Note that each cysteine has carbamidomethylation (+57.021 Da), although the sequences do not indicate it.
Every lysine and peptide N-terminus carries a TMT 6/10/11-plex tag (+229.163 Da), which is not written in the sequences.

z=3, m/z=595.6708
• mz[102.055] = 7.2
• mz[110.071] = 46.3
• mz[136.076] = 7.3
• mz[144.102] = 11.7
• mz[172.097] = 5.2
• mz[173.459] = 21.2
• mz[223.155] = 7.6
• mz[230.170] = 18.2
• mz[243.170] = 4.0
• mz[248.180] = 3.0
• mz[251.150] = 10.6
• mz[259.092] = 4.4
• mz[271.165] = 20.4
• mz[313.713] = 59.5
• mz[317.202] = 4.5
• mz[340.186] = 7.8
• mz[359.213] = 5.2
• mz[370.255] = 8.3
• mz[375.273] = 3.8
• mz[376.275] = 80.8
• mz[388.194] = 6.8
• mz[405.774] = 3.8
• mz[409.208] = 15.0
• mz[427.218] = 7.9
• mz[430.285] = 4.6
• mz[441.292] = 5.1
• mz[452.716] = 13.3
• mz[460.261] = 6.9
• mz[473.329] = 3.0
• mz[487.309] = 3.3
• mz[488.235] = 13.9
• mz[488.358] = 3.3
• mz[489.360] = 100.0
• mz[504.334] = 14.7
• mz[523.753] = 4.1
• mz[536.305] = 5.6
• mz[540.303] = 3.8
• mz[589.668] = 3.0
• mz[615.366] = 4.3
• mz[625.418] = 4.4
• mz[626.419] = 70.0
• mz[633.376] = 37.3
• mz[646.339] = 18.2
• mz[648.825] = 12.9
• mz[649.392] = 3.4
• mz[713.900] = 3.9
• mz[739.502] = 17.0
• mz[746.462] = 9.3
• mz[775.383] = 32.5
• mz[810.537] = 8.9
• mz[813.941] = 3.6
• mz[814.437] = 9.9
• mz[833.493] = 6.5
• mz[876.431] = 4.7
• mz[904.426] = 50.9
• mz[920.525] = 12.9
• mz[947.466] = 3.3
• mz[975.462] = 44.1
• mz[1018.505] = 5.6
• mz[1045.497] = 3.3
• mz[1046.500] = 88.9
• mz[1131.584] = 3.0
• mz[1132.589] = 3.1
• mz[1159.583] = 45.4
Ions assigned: 376.275 [y1], 489.360 [y2], 626.419 [y3], 313.713 [y3++], 739.502 [y4], 370.255 [y4++], 810.537 [y5], 405.774 [y5++], 441.292 [y6++], 713.900 [y10++], 359.213 [b1], 460.261 [b2], 646.339 [b3], 775.383 [b4], 904.426 [b5], 975.462 [b6], 1046.500 [b7], 1159.583 [b8], 648.825 [b9++], 876.431 [a5], 947.466 [a6], 1018.505 [a7], 1131.584 [a8], 589.668 [parent-H2O+++], 223.155 [LH-CO internal], 251.150 [LH internal], 259.092 [EE internal], 102.055 [imm. E], 110.071 [imm. H], 230.170 [tag ion], 1132.589 [a8 isotope]
Assignment: ETWEEAALHLK
Conf.: secure
Alternatives: none
Mods: only the fixed ones
Elemental formula: C76[13C]8H131N17[15N]2O23
Theoretical neutral mass: 1783.9874 Da
Error: +1.8 ppm
Share of listed intensity explained: 73%
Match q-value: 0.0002
Neutral mass: 1783.991 Da

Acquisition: The sample was obtained from Homo sapiens. Recorded for this sample: material: sperm from semen; clinical group: normal. Proteins were proteolysed with trypsin. Fragmentation was carried out by HCD, with Orbitrap Fusion as the instrument.